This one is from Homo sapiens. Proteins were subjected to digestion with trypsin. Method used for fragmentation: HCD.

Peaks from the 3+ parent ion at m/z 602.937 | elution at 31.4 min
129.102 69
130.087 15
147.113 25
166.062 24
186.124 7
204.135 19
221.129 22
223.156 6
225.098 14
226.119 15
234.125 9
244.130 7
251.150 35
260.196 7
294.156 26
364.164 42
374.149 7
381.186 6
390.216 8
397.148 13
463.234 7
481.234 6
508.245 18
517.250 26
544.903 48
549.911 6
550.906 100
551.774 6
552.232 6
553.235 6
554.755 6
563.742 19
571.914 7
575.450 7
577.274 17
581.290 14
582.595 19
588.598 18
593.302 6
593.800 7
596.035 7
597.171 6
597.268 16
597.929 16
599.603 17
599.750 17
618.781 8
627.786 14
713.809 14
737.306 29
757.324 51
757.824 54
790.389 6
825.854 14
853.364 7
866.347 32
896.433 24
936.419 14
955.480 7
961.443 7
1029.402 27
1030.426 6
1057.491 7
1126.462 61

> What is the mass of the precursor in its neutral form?
M = (m/z − 1.00728) × 3 = 1805.789 Da.

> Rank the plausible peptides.
(+43.01)-IHSGDKPYEC(+57.02)NVC(+57.02)GK [0.99]

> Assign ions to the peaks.
129.102 a1
130.087 y1-NH3
147.113 y1
186.124 y2-H2O
204.135 y2
225.098 internal HS
244.130 internal DK
294.156 b2
364.164 y3
374.149 internal C(+57.02)NV
381.186 b3
397.148 internal HSGD
463.234 y4
550.906 y14 3+
553.235 b5
563.742 y9 2+
577.274 y5
597.268 prec-NH3 3+
618.781 y10-H2O 2+
627.786 y10 2+
713.809 y12 2+
737.306 y6
757.324 y13 2+
757.824 y13 2+ M+1
825.854 y14 2+
866.347 y7
1029.402 y8
1126.462 y9